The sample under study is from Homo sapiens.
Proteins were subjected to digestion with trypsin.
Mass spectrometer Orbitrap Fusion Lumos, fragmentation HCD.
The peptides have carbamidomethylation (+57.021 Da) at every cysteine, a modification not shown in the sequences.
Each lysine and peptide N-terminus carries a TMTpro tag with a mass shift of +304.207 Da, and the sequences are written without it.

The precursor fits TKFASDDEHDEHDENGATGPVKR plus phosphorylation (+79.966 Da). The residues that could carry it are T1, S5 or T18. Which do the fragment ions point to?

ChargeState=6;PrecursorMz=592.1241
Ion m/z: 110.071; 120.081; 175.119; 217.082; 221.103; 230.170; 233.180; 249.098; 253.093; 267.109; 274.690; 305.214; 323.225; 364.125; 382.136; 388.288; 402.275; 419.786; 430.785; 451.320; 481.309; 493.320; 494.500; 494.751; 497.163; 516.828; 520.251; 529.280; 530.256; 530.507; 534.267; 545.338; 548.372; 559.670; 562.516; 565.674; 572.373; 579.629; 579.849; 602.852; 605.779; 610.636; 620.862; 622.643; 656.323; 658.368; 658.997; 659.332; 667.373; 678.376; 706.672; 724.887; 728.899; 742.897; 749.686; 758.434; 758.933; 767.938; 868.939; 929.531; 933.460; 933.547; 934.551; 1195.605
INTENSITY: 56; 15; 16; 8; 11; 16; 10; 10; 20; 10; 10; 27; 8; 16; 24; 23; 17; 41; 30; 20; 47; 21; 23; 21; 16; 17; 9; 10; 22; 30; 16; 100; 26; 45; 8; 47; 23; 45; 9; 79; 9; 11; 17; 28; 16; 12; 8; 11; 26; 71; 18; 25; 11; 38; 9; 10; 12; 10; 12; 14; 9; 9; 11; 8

It sits on S5: TKFAS[Phospho]DDEHDEHDENGATGPVKR. The ions b2(2+) at 419.786 and b3(2+) at 493.320 fit S5 and not T1. Looking at y6(2+) at 481.309, y7(2+) at 516.828 and y8(2+) at 545.338, the match is with S5, not with T18.

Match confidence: good, 90%
Peak assignments: 175.119 -> y1 +R, 402.275 -> y4(2+) +PVK, 430.785 -> y5(2+) +G, 481.309 -> y6(2+) +T, 516.828 -> y7(2+) +A, 545.338 -> y8(2+) +G, 419.786 -> b2(2+) +TK, 493.320 -> b3(2+) +F, 658.368 -> y10-NH3(2+), 620.862 -> b6-H3PO4(2+), 678.376 -> b7-H3PO4(2+), 742.897 -> b8-H3PO4(2+), 868.939 -> b10-H3PO4(2+), 933.460 -> b11-H3PO4(2+), 364.125 -> DEH-H2O internal, 382.136 -> DEH internal, 497.163 -> DDEH internal, 110.071 -> imm(H), 120.081 -> imm(F), 305.214 -> tag ion